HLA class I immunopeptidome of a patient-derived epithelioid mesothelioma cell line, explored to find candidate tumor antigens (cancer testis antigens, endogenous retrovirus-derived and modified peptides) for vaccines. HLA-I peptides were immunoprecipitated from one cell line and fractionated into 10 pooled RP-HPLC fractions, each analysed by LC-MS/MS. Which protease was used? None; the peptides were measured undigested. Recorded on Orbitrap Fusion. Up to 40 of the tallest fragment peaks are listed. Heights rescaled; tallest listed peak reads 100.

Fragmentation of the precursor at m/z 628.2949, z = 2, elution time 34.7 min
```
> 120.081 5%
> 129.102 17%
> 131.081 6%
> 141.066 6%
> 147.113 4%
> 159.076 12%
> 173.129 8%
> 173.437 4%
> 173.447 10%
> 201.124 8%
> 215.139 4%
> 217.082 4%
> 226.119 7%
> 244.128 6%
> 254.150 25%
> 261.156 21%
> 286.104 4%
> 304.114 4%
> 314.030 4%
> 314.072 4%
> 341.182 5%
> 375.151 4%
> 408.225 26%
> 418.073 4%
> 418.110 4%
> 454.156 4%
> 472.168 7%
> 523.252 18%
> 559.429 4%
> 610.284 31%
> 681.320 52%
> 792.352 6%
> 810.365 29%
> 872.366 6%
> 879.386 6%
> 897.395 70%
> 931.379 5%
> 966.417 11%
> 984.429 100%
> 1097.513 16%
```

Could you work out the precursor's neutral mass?
First m/z − 1.00728, then × 2: 1254.575 Da.

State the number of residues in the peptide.
Peptide length = 12 residues.

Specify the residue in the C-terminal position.
It is lysine (K).

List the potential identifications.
{"GTLSSEASDFNK": 0.99}

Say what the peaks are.
y9	984.429
y8	897.395
y6	681.320
y5	610.284
y7	810.365
y3	408.225
b3-H2O	254.150
y2	261.156
y4	523.252
y1-H2O	129.102
y10	1097.513
b2	159.076
y9-H2O	966.417
internal-LS-CO	173.129
internal-LS	201.124
a2	131.081
b2-H2O	141.066
y8-H2O	879.386
y2-NH3	244.128
y7-H2O	792.352
b4-H2O	341.182
imm. F	120.081
internal-SE	217.082
internal-SSE	304.114
internal-SSEA	375.151
y1	147.113
internal-TL	215.139
internal-SSE-H2O	286.104

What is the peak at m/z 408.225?
What appears at m/z 408.225 is y3, namely the last 3 residues (FNK), charge 1+.

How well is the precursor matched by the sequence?
Theory gives m/z 628.2937; the error is then +1.9 ppm.

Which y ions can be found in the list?
y1, y2, y3, y4, y5, y6, y7, y8, y9 and y10.

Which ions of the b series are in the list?
b2.